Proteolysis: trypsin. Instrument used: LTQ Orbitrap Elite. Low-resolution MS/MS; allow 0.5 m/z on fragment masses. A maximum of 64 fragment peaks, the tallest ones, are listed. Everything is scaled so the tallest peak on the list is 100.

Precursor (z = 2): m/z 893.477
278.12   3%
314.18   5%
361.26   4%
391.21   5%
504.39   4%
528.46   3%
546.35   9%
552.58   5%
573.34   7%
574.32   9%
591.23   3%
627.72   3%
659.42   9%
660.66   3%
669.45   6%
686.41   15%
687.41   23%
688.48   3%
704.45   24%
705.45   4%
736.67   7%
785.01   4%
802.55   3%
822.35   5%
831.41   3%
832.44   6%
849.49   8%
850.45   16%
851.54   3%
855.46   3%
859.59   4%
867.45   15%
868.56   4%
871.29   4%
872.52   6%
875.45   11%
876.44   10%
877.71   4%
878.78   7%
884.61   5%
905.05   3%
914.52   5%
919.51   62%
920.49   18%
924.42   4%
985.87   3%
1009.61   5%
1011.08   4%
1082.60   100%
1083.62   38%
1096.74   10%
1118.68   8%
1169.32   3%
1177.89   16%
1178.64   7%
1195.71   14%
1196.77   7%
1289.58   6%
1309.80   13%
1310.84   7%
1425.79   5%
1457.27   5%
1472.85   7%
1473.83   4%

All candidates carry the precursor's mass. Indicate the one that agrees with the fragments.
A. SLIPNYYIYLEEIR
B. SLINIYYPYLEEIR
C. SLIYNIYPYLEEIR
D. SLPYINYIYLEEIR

Answer: C (SLIYNIYPYLEEIR). Per candidate, the matched b and y ions number 9 for A, 11 for B, 14 for C and 7 for D.

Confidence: confident
Peaks accounted for: b3 314.18 | y4 546.35 | b5-18 573.34 | b5-17 574.32 | b5 591.23 | y5 659.42 | b6-18 686.41 | b6-17 687.41 | b6-17 isotope 688.48 | b6 704.45 | b6 isotope 705.45 | y6 822.35 | b7-18 849.49 | b7-17 850.45 | b7-17 isotope 851.54 | b7 867.45 | b7 isotope 868.56 | precursor-18(2+) 884.61 | y7 919.51 | y7 isotope 920.49 | y8 1082.60 | y8 isotope 1083.62 | y9-17 1178.64 | y9 1195.71 | y9 isotope 1196.77 | y10 1309.80 | y10 isotope 1310.84 | y11 1472.85 | y11 isotope 1473.83